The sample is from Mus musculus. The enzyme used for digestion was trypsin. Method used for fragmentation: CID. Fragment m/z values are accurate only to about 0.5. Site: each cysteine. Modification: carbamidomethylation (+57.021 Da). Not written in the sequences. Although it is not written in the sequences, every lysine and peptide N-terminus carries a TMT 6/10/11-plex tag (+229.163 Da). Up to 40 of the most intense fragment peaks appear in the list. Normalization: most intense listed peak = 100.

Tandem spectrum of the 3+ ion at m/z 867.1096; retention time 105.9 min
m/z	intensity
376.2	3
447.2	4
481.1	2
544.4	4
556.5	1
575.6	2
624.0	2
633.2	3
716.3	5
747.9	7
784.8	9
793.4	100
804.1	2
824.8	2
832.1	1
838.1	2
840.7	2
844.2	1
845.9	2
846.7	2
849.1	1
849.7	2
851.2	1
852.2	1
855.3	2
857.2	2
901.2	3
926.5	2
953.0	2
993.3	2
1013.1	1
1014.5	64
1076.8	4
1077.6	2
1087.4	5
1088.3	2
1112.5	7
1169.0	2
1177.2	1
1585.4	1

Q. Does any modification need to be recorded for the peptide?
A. No, nothing to report.

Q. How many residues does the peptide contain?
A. Number of residues: 19.

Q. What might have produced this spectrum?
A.
* ELDEQGLPGPSCPEIDWAK (99%)

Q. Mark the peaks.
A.
y1	376.2
y2	447.2
y7	1087.4
y7²⁺	544.4
y12²⁺	793.4
b6	901.2
b7	1014.5
b17²⁺	1076.8
b12-H2O²⁺	747.9
y12-NH3²⁺ or y12-H2O²⁺	784.8
y7 isotope	1088.3

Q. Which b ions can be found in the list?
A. b6, b7 and b17.

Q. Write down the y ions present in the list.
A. y1, y2, y7 and y12.

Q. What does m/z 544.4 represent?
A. The peak at m/z 544.4 belongs to y7²⁺, i.e. the last 7 residues (PEIDWAK), charge 2+.

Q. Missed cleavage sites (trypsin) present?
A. The peptide contains none.